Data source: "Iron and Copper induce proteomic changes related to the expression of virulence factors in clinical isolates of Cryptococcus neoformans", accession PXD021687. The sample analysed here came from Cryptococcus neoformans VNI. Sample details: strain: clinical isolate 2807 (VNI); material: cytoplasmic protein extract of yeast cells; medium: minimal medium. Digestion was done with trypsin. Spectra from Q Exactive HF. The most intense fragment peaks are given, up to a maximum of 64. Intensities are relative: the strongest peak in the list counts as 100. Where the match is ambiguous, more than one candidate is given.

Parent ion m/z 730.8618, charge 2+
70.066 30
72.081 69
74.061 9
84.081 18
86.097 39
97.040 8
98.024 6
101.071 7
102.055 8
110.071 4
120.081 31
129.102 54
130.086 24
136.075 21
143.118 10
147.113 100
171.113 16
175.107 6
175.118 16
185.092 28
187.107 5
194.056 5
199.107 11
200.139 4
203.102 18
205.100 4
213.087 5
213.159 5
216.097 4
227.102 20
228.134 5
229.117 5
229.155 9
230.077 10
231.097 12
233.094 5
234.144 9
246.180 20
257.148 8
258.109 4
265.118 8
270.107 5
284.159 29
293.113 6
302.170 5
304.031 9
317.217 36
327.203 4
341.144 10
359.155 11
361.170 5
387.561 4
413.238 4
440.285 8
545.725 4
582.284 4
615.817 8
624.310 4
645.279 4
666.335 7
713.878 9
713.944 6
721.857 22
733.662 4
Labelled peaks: y1+ +K 147.113; y2+ +V 246.180; y3+ +A 317.217; y11++ 615.817; y12++ +T 666.335; b2+ +ET 231.097; b4+ +GA 359.155; y1-H2O+ 129.102; y1-NH3+ 130.086; y2-NH3+ 229.155; b2-H2O+ 213.087; b3-H2O+ 270.107; b4-H2O+ 341.144; a1+ 102.055; a2+ 203.102; prec-H2O++ 721.857; AV-CO internal 143.118; AV internal 171.113; immonium V 72.081; immonium T 74.061; immonium K-NH3 84.081; immonium F 120.081; immonium Y 136.075
Call: ETGAYGFRFDAVK
Est. probability: 99%
Lower-ranked matches: none
Mods: none
Elemental formula: C67H97N17O20
Monoisotopic mass: 1459.7096 Da
Explained intensity: 59%
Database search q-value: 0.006
Organism: Cryptococcus neoformans
Neutral mass: 1459.709 Da